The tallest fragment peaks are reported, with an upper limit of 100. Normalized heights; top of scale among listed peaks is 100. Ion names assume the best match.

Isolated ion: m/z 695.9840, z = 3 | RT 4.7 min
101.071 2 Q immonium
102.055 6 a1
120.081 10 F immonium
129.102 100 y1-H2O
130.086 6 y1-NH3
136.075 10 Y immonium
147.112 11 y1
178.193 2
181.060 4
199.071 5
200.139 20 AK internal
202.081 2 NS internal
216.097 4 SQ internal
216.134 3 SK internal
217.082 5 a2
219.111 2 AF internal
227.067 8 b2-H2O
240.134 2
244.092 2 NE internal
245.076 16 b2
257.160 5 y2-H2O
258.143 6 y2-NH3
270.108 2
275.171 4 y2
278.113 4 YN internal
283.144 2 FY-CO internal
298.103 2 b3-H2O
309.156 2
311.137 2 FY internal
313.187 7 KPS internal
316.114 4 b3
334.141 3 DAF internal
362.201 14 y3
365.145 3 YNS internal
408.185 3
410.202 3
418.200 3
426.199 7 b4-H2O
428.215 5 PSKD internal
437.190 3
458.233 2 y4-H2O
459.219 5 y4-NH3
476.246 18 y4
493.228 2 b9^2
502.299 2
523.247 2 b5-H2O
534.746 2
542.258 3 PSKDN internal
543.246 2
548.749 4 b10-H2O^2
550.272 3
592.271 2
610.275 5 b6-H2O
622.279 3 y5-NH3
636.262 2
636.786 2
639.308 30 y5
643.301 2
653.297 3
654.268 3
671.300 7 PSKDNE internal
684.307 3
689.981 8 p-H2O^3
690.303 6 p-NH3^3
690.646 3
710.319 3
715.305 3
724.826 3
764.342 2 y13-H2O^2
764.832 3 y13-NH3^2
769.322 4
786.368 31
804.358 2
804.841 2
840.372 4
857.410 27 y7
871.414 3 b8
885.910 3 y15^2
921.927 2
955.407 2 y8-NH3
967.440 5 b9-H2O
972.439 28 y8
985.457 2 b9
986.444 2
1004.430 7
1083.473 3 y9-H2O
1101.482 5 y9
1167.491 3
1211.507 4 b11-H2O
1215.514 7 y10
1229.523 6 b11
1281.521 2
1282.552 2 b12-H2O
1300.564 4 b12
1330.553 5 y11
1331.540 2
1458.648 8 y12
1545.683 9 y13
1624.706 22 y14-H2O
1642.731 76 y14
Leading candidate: EDAKPSKDNEDAFYNSQK
Certainty: confident
PTMs: none; Elemental formula: C88H132N24O35; Precursor mass error: +0.7 ppm; Share of listed intensity explained: 82%; Cleavages seen: 16 of 17

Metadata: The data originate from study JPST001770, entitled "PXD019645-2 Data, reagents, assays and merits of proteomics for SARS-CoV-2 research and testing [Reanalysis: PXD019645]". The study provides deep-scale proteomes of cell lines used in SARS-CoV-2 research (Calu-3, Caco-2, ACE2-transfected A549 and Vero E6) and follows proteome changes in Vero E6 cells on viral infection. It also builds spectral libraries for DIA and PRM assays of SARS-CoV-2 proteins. The digesting enzyme was trypsin. Acquired on Orbitrap Fusion Lumos.